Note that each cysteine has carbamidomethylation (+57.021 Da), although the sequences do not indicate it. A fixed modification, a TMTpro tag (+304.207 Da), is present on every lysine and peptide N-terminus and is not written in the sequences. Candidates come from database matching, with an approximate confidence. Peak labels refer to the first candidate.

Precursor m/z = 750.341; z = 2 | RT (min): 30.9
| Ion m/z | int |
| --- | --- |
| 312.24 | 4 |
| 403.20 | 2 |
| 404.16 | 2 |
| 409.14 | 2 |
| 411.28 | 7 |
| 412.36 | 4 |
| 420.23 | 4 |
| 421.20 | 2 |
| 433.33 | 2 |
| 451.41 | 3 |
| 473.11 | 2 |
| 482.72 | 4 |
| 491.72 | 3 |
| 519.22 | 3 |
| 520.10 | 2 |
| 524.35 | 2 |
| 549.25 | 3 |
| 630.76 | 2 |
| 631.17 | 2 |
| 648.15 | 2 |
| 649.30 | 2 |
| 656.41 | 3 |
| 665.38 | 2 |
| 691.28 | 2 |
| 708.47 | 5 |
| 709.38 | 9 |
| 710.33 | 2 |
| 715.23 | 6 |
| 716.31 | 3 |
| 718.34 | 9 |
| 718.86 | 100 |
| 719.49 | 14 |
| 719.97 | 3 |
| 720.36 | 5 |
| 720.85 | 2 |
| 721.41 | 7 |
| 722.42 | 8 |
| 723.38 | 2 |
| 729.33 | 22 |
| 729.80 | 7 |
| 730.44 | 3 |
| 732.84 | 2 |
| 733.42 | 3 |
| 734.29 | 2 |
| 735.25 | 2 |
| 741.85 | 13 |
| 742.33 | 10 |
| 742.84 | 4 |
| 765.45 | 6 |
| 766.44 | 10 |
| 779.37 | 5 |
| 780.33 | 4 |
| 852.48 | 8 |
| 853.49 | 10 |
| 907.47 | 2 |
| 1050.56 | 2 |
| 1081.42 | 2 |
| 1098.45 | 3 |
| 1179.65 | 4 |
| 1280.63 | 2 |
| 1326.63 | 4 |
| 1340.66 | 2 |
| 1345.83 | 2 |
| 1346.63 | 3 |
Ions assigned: 420.23 is b1 | 433.33 is y3-H2O | 451.41 is y3 | 721.41 is b3 | 722.42 is y6 | 723.38 is y6 isotope | 742.33 is precursor-NH3++ | 779.37 is y7 | 907.47 is b5
Rank 1: DWDGEAAEM(+15.99)R
Confidence in the match: probable, 90%
Modified residues: oxidation on M9
Elemental formula: C56[13C]7H95N15[15N]2O23S
Calculated monoisotopic mass: 1498.6683 Da
Matched intensity: 11%
Bonds covered: 5 of 9
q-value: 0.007
From protein: Nuclear GTPase SLIP-GC (NUGGC, Q68CJ6)
Residues: 255-264
Residues whose order the peaks leave open: W2-D3, E8-R10

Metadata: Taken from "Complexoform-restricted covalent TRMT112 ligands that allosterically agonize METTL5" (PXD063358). The sample under study is from Homo sapiens. Sample details: strain: Ramos; material: cells; extract: streptavidin enrichment of probe-labelled proteins (protein-directed ABPP); method: TMT multiplex, MS3, Orbitrap; multiplexed conditions: DMSO or competitors FWG-1A, FWG-1B, FWG-2A, FWG-2B (50 µM, 3 h) followed by alkyne probes FWG-3A, FWG-3B, FWG-4A, FWG-4B (10 µM, 1 h); fraction: 03. Protease used: trypsin. Acquired with CID fragmentation. The fragment scans are low resolution (about ±0.5 m/z).